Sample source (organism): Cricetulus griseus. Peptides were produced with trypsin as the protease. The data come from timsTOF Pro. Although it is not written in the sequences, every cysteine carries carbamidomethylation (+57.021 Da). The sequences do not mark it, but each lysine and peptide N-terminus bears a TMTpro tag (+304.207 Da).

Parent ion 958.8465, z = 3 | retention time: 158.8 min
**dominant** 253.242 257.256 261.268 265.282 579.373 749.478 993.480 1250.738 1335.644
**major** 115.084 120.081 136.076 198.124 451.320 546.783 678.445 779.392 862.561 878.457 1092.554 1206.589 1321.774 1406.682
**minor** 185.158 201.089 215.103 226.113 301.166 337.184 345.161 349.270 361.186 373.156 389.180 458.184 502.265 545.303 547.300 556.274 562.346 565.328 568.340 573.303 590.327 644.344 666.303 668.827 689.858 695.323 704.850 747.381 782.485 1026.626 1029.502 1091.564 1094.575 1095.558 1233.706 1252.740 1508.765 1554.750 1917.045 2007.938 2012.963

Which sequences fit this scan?
1) DMDLVDVNEAFAPQYLAVQK (prob. 0.99)

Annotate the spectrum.
* 451.320 = y1 +K
* 579.373 = y2 +Q
* 678.445 = y3 +V
* 749.478 = y4 +A
* 862.561 = y5 +L
* 1250.738 = y8 +PQY
* 1321.774 = y9 +A
* 666.303 = b3 +DMD
* 779.392 = b4 +L
* 878.457 = b5 +V
* 993.480 = b6 +D
* 1092.554 = b7 +V
* 1206.589 = b8 +N
* 1335.644 = b9 +E
* 1406.682 = b10 +A
* 2012.963 = b15
* 562.346 = y2-NH3
* 1233.706 = y8-NH3
* 215.103 = int. VD
* 389.180 = int. PQY
* 458.184 = int. DVNE
* 502.265 = int. PQYL
* 573.303 = int. PQYLA
* 120.081 = immonium F
* 136.076 = immonium Y

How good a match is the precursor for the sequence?
Calc. m/z 958.8450, error +1.6 ppm.